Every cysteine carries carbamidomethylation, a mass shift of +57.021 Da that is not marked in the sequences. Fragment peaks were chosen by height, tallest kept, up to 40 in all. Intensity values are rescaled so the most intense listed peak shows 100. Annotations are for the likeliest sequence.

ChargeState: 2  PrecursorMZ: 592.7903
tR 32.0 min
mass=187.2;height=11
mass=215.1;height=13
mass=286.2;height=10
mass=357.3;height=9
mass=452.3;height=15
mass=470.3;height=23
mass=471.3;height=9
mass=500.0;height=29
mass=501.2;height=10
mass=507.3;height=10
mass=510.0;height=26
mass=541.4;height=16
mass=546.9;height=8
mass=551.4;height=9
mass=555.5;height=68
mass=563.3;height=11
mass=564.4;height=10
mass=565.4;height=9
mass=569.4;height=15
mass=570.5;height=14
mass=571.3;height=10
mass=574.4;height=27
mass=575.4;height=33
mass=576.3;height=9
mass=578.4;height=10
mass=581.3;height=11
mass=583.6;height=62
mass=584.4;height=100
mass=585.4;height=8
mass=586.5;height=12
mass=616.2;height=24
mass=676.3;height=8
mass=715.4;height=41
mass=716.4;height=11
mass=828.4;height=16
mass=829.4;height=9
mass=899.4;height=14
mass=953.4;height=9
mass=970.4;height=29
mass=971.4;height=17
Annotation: {"187.2": "a2+", "215.1": "b2+", "286.2": "b3+", "357.3": "b4+", "452.3": "b5-H2O+", "470.3": "b5+", "471.3": "b5+ 13C", "501.2": "y4+", "541.4": "a6+", "551.4": "b6-H2O+", "555.5": "b10++", "569.4": "b6+", "583.6": "parent-H2O++", "616.2": "y5+", "715.4": "y6+", "716.4": "y6+ 13C", "828.4": "y7+", "829.4": "y7+ 13C", "899.4": "y8+", "970.4": "y9+", "971.4": "y9+ 13C"}
First choice: TLAALVDHCQG [0.99]
Mods: only the fixed ones
Elemental formula: C49H81N15O17S
Theoretical neutral mass: 1183.5656 Da
Share of listed intensity explained: 55%
Peptide ends: one end was not made by the enzyme
Residues the ladder does not order: T1-L2, H8-Q10

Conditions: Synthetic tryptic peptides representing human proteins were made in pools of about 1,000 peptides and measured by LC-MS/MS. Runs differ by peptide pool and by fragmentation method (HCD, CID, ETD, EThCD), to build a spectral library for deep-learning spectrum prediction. Sample conditions: run type: standard; material: synthetic tryptic peptide pool. The instrument in this experiment was Orbitrap Fusion ETD; ions were fragmented by CID. The fragment scans are low resolution (about ±0.5 m/z). Source: synthetic peptides.